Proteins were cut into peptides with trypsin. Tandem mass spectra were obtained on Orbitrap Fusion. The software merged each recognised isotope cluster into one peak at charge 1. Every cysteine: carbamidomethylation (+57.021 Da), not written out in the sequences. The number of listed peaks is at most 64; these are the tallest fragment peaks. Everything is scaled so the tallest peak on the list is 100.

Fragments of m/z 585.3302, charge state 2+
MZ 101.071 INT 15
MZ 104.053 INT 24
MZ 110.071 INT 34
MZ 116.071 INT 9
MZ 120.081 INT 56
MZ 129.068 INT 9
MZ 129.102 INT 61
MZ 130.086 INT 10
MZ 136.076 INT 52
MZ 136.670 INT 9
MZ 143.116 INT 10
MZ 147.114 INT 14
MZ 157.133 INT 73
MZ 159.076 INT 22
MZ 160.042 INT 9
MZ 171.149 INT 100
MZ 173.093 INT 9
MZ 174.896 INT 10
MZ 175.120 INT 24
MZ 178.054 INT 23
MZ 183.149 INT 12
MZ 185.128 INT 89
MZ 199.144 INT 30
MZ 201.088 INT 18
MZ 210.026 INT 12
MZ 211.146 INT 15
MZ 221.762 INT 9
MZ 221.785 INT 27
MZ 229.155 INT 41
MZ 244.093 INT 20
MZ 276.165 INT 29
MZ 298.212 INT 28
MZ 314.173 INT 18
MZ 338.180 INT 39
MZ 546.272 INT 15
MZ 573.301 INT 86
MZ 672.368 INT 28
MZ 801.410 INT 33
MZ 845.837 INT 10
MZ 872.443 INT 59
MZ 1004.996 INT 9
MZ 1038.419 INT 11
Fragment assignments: y1 (175.120), y2 (276.165), y5 (573.301), y6 (672.368), y7 (801.410), y8 (872.443), b2 (185.128), b3 (298.212), a2 (157.133), int. LAE (314.173)
Best candidate: ALLAEVPAETR
Reliability: 99%
Modified residues: none
Chemical formula: C51H88N14O17
Theoretical neutral mass: 1168.6452 Da
Precursor error: +0.6 ppm
Explained intensity: 39%
Measured neutral mass: 1168.646 Da
Order taken from the database: A1-L2, P7-E9